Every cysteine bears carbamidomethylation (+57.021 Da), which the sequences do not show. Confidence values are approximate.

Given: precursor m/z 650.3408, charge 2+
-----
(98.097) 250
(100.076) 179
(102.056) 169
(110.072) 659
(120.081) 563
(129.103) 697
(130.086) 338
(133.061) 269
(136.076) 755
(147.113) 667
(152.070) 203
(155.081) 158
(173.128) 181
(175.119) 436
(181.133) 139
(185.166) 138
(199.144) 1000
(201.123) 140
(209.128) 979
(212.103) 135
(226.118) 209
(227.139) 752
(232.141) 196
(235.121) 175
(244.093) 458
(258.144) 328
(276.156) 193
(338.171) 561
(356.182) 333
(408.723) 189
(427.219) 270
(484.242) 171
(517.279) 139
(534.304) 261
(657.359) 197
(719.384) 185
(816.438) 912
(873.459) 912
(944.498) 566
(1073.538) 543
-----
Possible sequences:
1) (+26.02)-VTEAGPGGAPVYR (prob. 0.85)
2) none of these (prob. 0.15)
Calculated monoisotopic mass: 1298.6619 Da | Bond coverage: 7 of 12 | Source protein: Plectin/eS10 N-terminal domain-containing protein (rps-10, O01869) | Species: Caenorhabditis elegans | Stretches of unproven order: V1-T2, G7-A9, P10-Y12
Ions assigned: a1 (98.10), imm(E) (102.06), imm(Y) (136.08), int(GP) (155.08), y1 (175.12), a2 (199.14), b2-H2O (209.13), int(GPG) (212.10), int(AGP) (226.12), b2 (227.14), b3-H2O (338.17), b3 (356.18), y8^2+ (408.72), b4 (427.22), b5 (484.24), y4-NH3 (517.28), y4 (534.30), y7 (719.38), y8 (816.44), y9 (873.46), y10 (944.50), y11 (1073.54)

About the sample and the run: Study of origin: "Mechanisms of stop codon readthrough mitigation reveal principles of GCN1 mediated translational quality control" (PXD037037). Species listed for the study: Caenorhabditis elegans and Homo sapiens. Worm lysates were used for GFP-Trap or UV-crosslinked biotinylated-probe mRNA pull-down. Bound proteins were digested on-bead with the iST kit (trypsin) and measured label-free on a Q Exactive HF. The sample was digested using trypsin. Mass spectrometer Q Exactive HF, fragmentation HCD.